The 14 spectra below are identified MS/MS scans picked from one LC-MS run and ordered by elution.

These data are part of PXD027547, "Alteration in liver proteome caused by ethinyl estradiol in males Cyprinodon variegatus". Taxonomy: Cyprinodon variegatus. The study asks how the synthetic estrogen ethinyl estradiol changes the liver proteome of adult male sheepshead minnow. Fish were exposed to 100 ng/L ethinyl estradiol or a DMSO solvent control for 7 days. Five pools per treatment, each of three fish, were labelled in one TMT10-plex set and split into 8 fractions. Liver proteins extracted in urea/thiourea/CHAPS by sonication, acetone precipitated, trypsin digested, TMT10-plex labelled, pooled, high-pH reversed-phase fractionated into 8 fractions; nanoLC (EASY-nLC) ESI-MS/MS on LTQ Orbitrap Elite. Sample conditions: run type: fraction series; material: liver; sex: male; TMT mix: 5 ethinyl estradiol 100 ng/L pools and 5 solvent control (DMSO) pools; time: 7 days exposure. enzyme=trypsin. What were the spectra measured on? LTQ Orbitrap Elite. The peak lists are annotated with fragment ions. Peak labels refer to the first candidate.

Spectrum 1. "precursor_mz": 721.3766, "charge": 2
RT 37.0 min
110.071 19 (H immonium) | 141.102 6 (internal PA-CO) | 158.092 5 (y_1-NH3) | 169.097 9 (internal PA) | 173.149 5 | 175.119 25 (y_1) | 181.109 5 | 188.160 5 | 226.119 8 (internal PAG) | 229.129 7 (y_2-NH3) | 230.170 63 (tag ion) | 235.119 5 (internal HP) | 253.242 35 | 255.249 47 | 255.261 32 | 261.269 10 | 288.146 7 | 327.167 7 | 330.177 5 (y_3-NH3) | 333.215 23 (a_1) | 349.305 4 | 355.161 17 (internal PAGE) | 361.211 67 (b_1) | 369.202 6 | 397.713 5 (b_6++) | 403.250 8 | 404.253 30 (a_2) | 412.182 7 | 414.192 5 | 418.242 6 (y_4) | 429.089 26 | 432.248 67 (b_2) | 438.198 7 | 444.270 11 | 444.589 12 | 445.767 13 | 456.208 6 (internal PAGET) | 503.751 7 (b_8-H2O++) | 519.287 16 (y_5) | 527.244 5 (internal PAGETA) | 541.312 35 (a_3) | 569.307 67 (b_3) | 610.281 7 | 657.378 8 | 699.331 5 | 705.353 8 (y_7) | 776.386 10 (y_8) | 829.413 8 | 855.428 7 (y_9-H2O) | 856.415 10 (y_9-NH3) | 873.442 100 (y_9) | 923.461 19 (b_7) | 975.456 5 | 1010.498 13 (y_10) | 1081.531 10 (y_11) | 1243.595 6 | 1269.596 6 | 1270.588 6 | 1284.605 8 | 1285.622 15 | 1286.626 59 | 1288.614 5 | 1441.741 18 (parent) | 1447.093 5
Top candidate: [TMT6plex]-MAHPAGETATAR
Probability correct: 0.99
Other contenders: none found

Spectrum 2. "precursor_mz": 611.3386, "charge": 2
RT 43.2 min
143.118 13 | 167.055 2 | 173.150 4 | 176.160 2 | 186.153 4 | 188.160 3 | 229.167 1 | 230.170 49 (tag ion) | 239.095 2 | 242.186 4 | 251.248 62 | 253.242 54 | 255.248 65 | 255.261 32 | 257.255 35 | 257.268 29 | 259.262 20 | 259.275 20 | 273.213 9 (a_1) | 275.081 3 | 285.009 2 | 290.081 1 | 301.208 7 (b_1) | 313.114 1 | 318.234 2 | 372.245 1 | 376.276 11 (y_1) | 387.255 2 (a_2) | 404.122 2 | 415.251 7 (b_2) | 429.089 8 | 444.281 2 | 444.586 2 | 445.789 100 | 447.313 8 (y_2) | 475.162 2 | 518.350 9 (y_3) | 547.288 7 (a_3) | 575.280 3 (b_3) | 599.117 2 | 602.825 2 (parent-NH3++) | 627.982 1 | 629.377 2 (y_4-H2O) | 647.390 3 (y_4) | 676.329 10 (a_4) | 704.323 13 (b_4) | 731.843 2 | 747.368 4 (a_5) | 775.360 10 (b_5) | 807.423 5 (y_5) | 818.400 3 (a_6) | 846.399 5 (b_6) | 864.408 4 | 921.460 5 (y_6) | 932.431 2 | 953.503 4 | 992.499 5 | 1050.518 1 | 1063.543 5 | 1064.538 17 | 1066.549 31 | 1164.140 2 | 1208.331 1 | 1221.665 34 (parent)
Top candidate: [TMT6plex]-ANC[Carbamidomethyl]EAAK[TMT6plex]
Probability correct: 0.90
Other contenders: none found

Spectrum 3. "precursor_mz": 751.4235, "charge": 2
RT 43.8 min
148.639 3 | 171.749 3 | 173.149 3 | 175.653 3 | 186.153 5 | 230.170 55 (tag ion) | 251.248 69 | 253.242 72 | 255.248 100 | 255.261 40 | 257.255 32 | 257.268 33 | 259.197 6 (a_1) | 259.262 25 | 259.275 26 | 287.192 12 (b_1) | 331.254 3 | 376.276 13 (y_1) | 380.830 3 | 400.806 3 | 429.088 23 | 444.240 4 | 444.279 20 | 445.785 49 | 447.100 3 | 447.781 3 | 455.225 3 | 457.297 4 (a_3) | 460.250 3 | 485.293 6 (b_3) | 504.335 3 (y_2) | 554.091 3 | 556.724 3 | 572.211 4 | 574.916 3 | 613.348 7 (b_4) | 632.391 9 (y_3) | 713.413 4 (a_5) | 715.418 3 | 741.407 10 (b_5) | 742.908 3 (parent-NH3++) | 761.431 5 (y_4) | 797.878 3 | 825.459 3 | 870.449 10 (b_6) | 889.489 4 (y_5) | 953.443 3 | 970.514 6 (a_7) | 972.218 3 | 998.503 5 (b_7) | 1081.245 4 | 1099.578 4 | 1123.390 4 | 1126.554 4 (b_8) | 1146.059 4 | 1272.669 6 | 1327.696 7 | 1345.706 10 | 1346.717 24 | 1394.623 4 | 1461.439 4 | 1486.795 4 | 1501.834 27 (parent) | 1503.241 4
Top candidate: [TMT6plex]-GPTQQEQQK[TMT6plex]
Probability correct: 0.90
Other contenders: none found

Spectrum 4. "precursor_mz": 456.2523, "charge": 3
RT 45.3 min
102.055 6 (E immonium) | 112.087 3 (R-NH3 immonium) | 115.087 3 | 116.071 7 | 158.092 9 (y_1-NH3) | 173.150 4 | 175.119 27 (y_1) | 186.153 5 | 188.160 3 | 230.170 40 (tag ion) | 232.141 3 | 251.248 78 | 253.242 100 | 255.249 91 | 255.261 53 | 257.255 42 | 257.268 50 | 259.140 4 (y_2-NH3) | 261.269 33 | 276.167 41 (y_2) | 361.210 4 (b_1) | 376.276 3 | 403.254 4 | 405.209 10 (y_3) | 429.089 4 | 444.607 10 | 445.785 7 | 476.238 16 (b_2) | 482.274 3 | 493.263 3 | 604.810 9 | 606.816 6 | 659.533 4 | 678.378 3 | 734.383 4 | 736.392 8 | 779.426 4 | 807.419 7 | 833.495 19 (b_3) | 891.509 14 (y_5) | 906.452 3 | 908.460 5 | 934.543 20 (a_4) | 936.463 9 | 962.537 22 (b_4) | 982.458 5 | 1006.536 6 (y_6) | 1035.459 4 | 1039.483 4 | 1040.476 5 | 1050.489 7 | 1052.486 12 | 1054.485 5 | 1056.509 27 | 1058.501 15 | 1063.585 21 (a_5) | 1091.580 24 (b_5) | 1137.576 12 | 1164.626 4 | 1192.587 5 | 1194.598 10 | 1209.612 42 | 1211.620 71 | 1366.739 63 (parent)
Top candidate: [TMT6plex]-MDK[TMT6plex]EETR
Probability correct: 0.99
Other contenders: none found

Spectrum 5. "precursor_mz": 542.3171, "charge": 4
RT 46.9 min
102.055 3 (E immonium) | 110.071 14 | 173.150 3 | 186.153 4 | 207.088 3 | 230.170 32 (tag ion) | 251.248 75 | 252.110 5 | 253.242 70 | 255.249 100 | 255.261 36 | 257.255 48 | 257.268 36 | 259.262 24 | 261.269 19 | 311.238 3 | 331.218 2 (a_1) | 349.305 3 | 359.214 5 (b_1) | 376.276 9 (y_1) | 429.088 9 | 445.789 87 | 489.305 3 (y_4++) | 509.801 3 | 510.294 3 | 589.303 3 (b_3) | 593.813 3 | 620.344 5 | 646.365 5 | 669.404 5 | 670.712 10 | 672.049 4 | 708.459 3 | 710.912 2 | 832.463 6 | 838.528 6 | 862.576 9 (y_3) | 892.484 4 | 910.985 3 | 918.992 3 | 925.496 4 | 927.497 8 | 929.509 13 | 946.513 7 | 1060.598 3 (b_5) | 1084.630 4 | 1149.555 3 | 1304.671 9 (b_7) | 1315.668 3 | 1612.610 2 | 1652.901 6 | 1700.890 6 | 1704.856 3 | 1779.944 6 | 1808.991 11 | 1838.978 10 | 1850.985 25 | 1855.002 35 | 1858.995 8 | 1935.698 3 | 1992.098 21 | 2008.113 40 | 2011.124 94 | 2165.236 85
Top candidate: [TMT6plex]-ETEK[TMT6plex]NEDEK[TMT6plex]K[TMT6plex]
Probability correct: 0.90
Other contenders: none found

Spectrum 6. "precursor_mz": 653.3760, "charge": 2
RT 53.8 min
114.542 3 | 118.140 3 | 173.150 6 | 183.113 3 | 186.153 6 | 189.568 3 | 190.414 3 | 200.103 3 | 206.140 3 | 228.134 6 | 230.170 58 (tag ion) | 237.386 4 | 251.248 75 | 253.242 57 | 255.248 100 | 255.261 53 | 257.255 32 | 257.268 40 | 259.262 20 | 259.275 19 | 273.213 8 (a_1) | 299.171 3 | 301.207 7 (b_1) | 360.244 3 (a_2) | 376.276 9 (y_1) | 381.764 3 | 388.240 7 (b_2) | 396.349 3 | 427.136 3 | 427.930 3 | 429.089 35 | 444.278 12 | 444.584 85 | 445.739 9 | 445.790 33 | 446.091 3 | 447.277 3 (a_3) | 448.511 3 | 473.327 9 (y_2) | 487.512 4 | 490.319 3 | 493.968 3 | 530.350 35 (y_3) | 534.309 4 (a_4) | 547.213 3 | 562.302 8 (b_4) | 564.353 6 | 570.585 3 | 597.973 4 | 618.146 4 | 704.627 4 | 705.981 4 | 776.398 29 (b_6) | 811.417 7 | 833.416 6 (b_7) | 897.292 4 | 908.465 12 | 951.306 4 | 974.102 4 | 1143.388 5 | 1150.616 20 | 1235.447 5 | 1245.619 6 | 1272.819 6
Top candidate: [TMT6plex]-ASSSVDGPK[TMT6plex]
Probability correct: 0.90
Other contenders: none found

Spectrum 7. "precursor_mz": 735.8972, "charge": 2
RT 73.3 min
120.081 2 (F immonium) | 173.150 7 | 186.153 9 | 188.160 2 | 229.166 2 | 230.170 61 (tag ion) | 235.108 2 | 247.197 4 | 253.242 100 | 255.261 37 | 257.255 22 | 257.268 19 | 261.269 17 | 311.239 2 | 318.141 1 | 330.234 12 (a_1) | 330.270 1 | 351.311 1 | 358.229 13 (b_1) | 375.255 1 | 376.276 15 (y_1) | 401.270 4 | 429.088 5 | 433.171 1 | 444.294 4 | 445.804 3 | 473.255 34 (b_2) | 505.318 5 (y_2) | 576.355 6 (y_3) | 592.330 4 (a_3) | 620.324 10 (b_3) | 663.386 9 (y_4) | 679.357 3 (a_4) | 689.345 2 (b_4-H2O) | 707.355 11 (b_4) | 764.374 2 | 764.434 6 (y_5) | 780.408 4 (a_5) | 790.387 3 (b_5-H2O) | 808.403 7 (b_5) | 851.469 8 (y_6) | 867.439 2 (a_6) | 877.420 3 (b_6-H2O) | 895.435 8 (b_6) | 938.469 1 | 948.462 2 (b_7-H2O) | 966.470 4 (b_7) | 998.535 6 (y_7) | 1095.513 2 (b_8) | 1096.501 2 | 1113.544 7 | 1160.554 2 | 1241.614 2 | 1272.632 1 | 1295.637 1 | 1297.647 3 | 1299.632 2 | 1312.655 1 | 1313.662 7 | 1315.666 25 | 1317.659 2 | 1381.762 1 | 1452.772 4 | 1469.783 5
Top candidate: [TMT6plex]-QDFSTSAEK[TMT6plex]
Probability correct: 0.99
Other contenders: none found

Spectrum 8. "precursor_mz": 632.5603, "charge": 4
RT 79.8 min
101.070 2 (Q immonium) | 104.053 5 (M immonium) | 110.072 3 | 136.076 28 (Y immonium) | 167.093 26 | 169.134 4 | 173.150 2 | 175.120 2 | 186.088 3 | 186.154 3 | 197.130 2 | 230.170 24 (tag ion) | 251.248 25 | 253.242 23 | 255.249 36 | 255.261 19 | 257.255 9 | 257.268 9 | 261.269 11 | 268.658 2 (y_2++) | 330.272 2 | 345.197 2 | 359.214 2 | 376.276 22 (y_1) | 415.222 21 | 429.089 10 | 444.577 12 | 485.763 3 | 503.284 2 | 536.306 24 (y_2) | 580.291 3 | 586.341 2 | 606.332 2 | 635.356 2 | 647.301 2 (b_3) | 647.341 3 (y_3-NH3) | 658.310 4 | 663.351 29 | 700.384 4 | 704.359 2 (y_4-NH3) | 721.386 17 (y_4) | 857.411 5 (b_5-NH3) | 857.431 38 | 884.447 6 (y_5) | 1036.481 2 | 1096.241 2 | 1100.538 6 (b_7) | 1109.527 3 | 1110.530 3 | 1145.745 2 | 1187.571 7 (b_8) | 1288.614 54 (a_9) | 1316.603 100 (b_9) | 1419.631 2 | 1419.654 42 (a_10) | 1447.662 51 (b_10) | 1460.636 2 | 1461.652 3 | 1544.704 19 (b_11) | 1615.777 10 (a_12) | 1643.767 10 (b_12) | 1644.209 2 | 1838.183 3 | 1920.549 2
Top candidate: [TMT6plex]-QC[Carbamidomethyl]EARPESEMPVYGQC[Carbamidomethyl]K[TMT6plex]
Probability correct: 0.99
Other contenders: none found

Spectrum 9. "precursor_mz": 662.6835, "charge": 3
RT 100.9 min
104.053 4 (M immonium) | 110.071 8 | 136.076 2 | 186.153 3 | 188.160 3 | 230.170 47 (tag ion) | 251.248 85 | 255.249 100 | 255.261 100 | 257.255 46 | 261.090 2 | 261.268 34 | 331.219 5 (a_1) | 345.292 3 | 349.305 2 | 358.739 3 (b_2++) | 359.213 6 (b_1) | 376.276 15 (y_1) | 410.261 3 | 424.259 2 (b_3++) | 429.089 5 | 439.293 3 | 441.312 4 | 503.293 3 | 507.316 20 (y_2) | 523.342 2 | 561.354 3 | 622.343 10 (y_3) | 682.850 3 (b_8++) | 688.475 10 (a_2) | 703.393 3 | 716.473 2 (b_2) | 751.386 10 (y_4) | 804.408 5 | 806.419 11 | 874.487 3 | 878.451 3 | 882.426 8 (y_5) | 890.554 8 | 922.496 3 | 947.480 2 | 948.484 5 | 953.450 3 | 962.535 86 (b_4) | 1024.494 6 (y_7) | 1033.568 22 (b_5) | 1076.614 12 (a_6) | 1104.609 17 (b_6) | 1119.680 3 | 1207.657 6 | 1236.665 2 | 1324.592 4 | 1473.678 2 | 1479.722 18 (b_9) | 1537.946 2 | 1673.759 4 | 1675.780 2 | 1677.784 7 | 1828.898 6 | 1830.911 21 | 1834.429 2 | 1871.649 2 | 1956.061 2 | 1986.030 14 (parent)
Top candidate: [TMT6plex]-EK[TMT6plex]MDAAMEDMK[TMT6plex]
Probability correct: 0.99
Other contenders: none found

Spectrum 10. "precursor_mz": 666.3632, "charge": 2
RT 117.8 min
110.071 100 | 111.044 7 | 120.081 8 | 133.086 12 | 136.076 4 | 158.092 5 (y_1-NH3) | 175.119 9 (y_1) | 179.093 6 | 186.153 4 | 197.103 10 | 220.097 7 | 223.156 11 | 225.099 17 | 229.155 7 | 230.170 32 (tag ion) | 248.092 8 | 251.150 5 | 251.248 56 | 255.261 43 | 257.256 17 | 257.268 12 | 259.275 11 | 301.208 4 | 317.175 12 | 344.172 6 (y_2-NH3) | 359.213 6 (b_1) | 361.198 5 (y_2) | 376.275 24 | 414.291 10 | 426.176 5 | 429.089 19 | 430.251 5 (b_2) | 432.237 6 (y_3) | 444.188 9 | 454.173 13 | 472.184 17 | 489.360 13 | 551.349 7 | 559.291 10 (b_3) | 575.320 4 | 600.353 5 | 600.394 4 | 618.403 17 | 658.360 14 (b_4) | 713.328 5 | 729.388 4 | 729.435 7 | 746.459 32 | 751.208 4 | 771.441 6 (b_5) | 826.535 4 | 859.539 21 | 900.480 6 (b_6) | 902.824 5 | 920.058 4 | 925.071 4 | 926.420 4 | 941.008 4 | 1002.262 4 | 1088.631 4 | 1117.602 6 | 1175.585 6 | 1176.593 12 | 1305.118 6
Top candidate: [TMT6plex]-EAEVLEAWR
Probability correct: 0.90
Other contenders: none found

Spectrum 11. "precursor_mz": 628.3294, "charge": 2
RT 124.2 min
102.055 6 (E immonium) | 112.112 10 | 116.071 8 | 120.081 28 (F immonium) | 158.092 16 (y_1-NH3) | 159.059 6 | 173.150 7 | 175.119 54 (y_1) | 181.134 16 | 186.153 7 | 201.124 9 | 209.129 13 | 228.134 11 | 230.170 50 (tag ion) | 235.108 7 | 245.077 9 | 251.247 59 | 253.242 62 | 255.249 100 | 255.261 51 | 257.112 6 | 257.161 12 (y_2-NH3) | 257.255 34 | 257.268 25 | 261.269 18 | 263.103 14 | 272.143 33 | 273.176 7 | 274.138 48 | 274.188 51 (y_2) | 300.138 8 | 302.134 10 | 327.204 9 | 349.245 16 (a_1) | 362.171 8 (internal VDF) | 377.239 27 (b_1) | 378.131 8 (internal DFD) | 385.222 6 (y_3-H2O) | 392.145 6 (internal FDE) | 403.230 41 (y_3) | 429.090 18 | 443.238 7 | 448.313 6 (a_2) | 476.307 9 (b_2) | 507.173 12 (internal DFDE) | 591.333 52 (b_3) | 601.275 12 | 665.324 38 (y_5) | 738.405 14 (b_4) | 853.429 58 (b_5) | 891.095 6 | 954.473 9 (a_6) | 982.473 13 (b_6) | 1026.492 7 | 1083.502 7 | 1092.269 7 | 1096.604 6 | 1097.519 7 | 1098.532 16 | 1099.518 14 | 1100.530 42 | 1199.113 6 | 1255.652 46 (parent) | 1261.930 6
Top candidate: [TMT6plex]-FVDFDEVR
Probability correct: 0.99
Other contenders: none found

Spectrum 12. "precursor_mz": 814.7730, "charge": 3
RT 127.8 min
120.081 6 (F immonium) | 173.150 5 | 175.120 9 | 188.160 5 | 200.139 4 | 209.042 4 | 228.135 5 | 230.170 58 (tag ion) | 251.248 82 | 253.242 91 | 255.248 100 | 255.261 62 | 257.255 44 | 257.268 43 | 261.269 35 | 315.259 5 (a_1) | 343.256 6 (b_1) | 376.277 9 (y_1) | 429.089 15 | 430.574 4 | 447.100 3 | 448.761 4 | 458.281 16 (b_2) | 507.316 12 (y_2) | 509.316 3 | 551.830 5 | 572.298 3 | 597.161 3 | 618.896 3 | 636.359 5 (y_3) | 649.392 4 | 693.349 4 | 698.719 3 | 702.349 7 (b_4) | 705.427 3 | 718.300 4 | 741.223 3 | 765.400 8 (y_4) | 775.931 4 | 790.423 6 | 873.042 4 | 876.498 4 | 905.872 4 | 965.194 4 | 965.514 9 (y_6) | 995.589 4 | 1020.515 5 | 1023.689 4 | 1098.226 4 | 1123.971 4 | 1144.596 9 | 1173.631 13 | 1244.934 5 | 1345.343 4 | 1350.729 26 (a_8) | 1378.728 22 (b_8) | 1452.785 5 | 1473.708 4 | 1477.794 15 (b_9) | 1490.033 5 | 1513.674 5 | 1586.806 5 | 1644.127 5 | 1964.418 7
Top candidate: [TMT6plex]-IDEDK[TMT6plex]DGFVTVEEMK[TMT6plex]
Probability correct: 0.90
Other contenders: none found

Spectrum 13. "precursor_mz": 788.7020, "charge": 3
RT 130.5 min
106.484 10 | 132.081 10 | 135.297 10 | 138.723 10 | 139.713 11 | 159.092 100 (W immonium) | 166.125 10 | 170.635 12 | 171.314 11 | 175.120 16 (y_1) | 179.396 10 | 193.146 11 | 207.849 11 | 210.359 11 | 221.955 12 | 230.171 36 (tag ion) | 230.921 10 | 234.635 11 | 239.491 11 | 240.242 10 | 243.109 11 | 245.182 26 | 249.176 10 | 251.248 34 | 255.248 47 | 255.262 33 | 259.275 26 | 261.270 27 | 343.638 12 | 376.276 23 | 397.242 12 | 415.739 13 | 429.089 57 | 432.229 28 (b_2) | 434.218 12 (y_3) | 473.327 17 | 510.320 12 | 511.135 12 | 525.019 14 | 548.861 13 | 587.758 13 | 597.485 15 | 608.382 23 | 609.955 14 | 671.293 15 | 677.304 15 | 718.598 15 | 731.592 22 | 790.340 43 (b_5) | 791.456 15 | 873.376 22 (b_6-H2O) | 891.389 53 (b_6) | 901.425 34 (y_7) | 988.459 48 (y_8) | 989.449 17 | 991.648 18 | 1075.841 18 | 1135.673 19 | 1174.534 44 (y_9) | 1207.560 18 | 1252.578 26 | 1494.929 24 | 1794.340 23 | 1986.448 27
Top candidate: [TMT6plex]-SDEDNTWLWSPNQQC[Carbamidomethyl]VR
Probability correct: 0.99
Other contenders: none found

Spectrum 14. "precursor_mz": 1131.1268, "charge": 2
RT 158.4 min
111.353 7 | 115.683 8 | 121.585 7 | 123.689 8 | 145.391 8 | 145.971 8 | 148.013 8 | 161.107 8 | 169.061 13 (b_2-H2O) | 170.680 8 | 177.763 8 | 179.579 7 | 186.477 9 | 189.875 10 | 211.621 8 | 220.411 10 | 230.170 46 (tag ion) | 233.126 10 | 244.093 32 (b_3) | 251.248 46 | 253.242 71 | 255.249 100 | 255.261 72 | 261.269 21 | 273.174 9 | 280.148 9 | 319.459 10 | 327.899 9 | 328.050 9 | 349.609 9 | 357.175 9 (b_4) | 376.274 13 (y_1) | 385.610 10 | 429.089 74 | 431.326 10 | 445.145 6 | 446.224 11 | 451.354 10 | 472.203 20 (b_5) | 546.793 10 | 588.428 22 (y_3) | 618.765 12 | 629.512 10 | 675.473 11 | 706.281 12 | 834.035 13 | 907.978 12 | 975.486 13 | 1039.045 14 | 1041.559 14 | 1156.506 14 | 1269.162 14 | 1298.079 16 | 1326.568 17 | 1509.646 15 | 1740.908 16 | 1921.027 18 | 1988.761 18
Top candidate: [Acetyl]-SGGLDVLQMK[TMT6plex]EEDVLK[TMT6plex]
Probability correct: 0.90
Other contenders: none found